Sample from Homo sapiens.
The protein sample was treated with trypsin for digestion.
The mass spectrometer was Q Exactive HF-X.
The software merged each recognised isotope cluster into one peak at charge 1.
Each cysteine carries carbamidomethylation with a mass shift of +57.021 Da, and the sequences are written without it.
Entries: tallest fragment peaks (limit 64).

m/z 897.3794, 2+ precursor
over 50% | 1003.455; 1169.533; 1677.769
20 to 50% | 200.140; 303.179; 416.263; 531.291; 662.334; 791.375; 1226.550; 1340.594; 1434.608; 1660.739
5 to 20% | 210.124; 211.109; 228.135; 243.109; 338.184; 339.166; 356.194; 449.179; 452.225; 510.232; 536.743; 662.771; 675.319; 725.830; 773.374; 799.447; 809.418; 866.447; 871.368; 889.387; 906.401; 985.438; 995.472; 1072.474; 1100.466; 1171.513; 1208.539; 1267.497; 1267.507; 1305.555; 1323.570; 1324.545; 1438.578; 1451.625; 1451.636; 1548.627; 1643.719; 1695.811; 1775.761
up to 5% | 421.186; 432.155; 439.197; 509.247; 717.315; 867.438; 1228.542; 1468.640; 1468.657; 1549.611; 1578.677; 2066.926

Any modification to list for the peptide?
Yes, the peptide has phosphorylation on S7.

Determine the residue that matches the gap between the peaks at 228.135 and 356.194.
The separation is 128.059, consistent with glutamine (Q) at residue mass 128.059.

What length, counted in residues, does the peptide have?
Peptide length = 15 residues.

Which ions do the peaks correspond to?
a2 200.140, b2-H2O 210.124, b2-NH3 211.109, b2 228.135, QN internal 243.109, y2 303.179, b3-H2O 338.184, b3-NH3 339.166, b3 356.194, y3 416.263, b4-H2O 452.225, b5-H2O 509.247, b5-NH3 510.232, y4 531.291, y9-H3PO4++ 536.743, y5 662.334, y11++ 662.771, y6 791.375, y7 906.401, y8-H2O 985.438, y8 1003.455, y9-H3PO4 1072.474, y10-H3PO4 1169.533, y11-H3PO4 1226.550, y10 1267.507, y12-H3PO4 1340.594, y12 1438.578, y13-H3PO4 1468.657, y13-H2O 1548.627, y13-NH3 1549.611

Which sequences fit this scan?
QVQNGPS[Phospho]PDEMDIQR (high, 99%)

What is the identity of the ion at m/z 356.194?
m/z: 356.194 | Ion: b3 | Description: the first 3 residues (QVQ), charge 1+

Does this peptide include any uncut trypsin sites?
No missed cleavages.